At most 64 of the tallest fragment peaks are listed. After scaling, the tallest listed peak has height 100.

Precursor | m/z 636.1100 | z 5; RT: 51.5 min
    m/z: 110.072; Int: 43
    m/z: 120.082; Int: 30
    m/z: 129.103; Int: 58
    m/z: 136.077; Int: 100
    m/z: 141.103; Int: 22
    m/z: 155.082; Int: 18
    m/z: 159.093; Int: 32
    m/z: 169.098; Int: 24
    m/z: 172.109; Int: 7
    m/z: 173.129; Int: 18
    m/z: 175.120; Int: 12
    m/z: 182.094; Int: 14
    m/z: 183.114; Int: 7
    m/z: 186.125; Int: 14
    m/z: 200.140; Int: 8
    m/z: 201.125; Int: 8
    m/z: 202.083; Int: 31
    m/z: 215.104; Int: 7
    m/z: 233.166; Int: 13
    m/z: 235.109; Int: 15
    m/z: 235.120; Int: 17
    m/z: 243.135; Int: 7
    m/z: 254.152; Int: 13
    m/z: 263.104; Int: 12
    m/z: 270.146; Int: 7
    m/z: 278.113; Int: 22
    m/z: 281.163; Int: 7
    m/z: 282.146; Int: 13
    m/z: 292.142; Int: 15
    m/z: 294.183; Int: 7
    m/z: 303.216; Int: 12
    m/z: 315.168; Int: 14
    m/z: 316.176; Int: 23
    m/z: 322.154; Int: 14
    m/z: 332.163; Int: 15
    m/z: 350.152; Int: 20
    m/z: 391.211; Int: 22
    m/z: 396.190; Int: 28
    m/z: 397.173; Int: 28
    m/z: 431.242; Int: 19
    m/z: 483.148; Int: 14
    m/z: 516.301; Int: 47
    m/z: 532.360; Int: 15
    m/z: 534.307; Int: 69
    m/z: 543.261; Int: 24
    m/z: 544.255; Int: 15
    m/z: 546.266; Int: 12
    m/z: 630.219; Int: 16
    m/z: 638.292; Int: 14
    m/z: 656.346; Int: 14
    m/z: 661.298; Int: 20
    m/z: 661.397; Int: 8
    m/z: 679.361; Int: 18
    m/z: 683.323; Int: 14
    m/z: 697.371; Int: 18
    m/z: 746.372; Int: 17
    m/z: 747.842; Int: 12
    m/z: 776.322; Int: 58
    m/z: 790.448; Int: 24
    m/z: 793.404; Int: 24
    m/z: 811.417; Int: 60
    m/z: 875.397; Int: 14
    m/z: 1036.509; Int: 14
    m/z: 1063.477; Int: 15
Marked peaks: y2 303.216; y4 532.360; y5 661.397; y6 790.448; y8 1036.509; y11++ 683.323; y12++ 747.842; b2 235.120; b5 534.307; b6 697.371; b7 811.417; y1-H2O 129.103; b3-H2O 316.176; b5-H2O 516.301; b6-H2O 679.361; b7-H2O 793.404; imm H 110.072; imm Y 136.077
Peptide candidates:
1. HPVTVYNVSN(+0.98)LQESLEAEEMDEETKRK | low, 50%
2. HPVTVYNVSNLQ(+0.98)ESLEAEEMDEETKRK | very low, 35%
Protein match: Zinc finger FYVE domain-containing protein 1 (ZFYVE1, Q9HBF4)
Residues: 116-142

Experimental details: organism=Homo sapiens. Enzymatic digestion was performed using trypsin. Fragmentation mode: HCD.